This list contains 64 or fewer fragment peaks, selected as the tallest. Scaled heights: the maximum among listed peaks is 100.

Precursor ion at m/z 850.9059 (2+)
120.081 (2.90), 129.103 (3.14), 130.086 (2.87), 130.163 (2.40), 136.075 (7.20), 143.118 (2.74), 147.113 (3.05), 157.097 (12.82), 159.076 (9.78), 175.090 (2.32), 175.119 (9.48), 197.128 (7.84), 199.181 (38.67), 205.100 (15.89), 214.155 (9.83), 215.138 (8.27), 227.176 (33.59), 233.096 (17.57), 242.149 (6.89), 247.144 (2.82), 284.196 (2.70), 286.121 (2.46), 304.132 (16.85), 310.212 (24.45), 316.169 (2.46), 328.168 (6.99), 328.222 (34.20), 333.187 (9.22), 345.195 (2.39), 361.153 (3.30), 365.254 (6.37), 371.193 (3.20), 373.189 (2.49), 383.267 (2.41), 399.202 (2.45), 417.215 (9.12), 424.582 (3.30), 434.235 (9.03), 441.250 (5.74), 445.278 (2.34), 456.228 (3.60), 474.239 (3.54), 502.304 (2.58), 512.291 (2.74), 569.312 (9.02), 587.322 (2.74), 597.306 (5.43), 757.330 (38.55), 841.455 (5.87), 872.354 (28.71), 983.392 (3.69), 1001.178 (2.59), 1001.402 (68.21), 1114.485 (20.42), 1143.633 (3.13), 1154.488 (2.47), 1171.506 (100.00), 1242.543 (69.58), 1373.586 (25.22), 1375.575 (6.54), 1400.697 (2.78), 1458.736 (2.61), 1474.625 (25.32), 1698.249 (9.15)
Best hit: LLTMAGIEDC[+57.0215]YTSAR
Est. probability: 0.99
Molecular formula: C71H117N19O25S2; Calculated mass: 1699.7909 Da; Precursor mass error: +3.7 ppm; Backbone bonds with an ion: 12 of 14; Source protein: Small ribosomal subunit protein uS5 (RpS2, P31009); Location: 196-210; Neutral mass: 1699.797 Da; Residues the ladder does not order: S13-A14
Peak assignments: immonium Y = 136.075, int. SA = 159.076, y1 = 175.119, int. LT-H2O = 197.128, a2 = 199.181, int. TM-CO = 205.100, int. LT = 215.138, b2 = 227.176, int. TM = 233.096, int. AGI = 242.149, int. TMA-H2O = 286.121, int. TMA = 304.132, b3-H2O = 310.212, b3 = 328.222, y3 = 333.187, int. TMAG = 361.153, int. AGIE = 371.193, int. MAGI = 373.189, y4-NH3 = 417.215, y4 = 434.235, b4-H2O = 441.250, b5-H2O = 512.291, b6-H2O = 569.312, b6 = 587.322, y5 = 597.306, y6 = 757.330, y7 = 872.354, y8-H2O = 983.392, y8 = 1001.402, y9 = 1114.485, y10-NH3 = 1154.488, y10 = 1171.506, y11 = 1242.543, y12 = 1373.586, y13 = 1474.625

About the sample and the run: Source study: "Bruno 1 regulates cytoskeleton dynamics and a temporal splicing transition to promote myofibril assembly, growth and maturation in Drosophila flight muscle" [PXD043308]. The sample originates from Drosophila melanogaster. The sample: material: flight muscle. Digestion was done with trypsin. MS/MS on Q Exactive HF, fragmentation by HCD.